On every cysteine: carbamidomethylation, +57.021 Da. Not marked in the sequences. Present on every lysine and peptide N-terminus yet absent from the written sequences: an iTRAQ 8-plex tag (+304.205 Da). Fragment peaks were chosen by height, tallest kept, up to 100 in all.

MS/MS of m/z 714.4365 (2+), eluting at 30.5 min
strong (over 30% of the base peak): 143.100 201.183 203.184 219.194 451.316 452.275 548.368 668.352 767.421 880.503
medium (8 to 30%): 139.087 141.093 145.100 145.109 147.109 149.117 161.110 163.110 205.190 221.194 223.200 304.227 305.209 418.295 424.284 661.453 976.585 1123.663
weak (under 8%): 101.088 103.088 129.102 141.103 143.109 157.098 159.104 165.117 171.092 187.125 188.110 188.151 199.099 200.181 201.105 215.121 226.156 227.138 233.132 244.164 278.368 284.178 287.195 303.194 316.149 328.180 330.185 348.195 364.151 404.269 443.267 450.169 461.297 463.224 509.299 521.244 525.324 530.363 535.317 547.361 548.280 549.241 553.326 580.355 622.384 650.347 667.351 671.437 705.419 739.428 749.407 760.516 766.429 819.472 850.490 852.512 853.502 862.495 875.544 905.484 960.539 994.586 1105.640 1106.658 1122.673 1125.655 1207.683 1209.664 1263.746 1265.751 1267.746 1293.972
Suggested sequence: FTDVLPK
Conf.: 0.99
Calculated monoisotopic mass: 1426.8645 Da
Precursor mass error: -4.3 ppm
Bond coverage: 6 of 6
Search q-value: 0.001
Source protein: Acetyl-coenzyme A synthetase (acsA, B0JJ36)
Location: 610-616
Order not fixed by the main ion series: none
Ions assigned: 451.316: y1; 548.368: y2; 661.453: y3; 760.516: y4; 875.544: y5; 976.585: y6; 452.275: b1; 553.326: b2; 668.352: b3; 767.421: b4; 880.503: b5; 535.317: b2-H2O; 650.347: b3-H2O; 749.407: b4-H2O; 862.495: b5-H2O; 424.284: a1; 739.428: a4; 852.512: a5; 316.149: int. TDV; 305.209: whole tag

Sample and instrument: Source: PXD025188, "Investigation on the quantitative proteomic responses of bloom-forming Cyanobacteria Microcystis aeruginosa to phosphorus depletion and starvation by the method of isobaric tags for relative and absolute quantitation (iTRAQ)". Sampled organism(s): Microcystis aeruginosa. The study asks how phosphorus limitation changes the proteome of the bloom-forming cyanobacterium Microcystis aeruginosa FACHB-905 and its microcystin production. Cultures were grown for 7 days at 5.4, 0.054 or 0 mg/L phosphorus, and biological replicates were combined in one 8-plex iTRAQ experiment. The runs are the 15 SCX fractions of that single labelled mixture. Cells ground in liquid nitrogen, TCA/acetone precipitation, SDT lysis, FASP trypsin digestion, 8-plex iTRAQ labelling, pooled, SCX fractionation into 15 fractions, C18 nanoLC-MS/MS (60 min) on Q Exactive, positive mode, top-10 HCD. Conditions of this sample: strain: FACHB-905; material: cells; medium: BG-11 with varied phosphorus; time: 7 days; mixed conditions: phosphorus 5.4 mg/L (2 replicates), 0.054 mg/L (3 replicates), 0 mg/L (3 replicates); fraction: SCX fraction 7. Enzymatic digestion was performed using trypsin. The mass spectrometer used was Q Exactive HF, with HCD as the fragmentation method.